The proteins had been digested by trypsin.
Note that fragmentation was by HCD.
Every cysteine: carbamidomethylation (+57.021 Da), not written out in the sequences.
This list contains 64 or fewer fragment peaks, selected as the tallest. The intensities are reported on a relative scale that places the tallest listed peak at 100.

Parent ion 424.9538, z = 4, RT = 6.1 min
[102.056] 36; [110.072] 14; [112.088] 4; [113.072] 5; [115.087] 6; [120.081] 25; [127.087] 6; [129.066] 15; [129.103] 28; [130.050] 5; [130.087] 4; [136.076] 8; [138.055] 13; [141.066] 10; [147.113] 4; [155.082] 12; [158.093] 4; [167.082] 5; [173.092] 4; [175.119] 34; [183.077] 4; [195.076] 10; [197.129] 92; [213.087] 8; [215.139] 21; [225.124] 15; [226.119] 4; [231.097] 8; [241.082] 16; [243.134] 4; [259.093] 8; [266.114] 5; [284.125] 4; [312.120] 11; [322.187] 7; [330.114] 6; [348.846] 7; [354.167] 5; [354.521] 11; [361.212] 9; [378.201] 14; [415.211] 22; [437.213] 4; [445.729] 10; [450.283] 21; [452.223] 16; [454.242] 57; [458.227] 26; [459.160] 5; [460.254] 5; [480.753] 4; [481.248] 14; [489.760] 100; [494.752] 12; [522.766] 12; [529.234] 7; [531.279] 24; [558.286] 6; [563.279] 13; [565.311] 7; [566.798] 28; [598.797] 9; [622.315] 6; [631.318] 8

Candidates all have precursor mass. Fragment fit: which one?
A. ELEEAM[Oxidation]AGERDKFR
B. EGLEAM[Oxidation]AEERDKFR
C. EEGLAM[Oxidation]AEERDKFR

A
Matches (b and y ions) = 10 for A, 5 for B and 6 for C.

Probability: 99%
Labelled peaks: 102.056 a1 | 112.088 imm(R-NH3) | 120.081 imm(F) | 129.066 int. AG | 158.093 y1-NH3 | 175.119 y1 | 215.139 a2 | 225.124 b2-H2O | 231.097 int. EE-CO | 241.082 int. EE-H2O | 243.134 b2 | 259.093 int. EE | 322.187 y2 | 354.167 b3-H2O | 361.212 y5^2 | 445.729 y7-NH3^2 | 450.283 y3 | 454.242 y7^2 | 480.753 y8-H2O^2 | 481.248 y8-NH3^2 | 489.760 y8^2 | 531.279 y9-CH4SO^2 | 563.279 y9^2 | 565.311 y4 | 566.798 y10-CH4SO^2 | 598.797 y10^2